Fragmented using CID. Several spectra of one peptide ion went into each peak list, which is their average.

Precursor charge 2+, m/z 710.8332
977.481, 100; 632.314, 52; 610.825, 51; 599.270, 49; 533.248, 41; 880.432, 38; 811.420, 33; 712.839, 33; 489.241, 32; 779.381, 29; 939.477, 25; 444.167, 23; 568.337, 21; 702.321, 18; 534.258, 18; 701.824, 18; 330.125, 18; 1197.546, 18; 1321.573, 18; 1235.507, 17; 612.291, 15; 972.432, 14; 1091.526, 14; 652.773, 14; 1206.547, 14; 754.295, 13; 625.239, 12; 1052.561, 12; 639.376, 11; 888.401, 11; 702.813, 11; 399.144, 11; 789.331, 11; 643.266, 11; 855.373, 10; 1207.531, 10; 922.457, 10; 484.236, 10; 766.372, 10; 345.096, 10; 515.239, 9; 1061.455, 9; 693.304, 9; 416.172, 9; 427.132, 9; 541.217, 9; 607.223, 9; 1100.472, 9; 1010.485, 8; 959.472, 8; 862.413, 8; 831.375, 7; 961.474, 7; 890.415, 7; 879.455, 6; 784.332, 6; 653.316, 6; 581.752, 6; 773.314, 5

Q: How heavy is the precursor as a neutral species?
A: It is 1419.652 Da, since (m/z − 1.00728) × 2 gives that value.

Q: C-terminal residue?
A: K, lysine.

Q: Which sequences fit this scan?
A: VDDNPTFVEQEK (0.99)

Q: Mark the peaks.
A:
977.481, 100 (y8); 632.314, 52 (y5); 610.825, 51 (none); 599.270, 49 (none); 533.248, 41 (y4); 880.432, 38 (y7); 811.420, 33 (none); 712.839, 33 (none); 489.241, 32 (y8^2); 779.381, 29 (y6); 939.477, 25 (none); 444.167, 23 (b4); 568.337, 21 (none); 702.321, 18 (precursor-18^2 M+1); 534.258, 18 (y4 M+1); 701.824, 18 (precursor-18^2); 330.125, 18 (b3); 1197.546, 18 (none); 1321.573, 18 (y11); 1235.507, 17 (none); 612.291, 15 (none); 972.432, 14 (none); 1091.526, 14 (y9); 652.773, 14 (y11-17^2); 1206.547, 14 (y10); 754.295, 13 (none); 625.239, 12 (b6-17); 1052.561, 12 (none); 639.376, 11 (none); 888.401, 11 (b8); 702.813, 11 (precursor-18^2 M+2); 399.144, 11 (none); 789.331, 11 (b7); 643.266, 11 (none); 855.373, 10 (none); 1207.531, 10 (y10 M+1); 922.457, 10 (none); 484.236, 10 (none); 766.372, 10 (none); 345.096, 10 (internal DDN); 515.239, 9 (y4-18); 1061.455, 9 (none); 693.304, 9 (none); 416.172, 9 (a4); 427.132, 9 (none); 541.217, 9 (b5); 607.223, 9 (none); 1100.472, 9 (none); 1010.485, 8 (none); 959.472, 8 (y8-18); 862.413, 8 (y7-18); 831.375, 7 (none); 961.474, 7 (none); 890.415, 7 (none); 879.455, 6 (none); 784.332, 6 (none); 653.316, 6 (none); 581.752, 6 (none); 773.314, 5 (none)

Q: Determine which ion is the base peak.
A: m/z 977.481 is labelled y8, which refers to the last 8 residues (PTFVEQEK), charge 1+.

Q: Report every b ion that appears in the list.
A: b3, b4, b5, b7 and b8.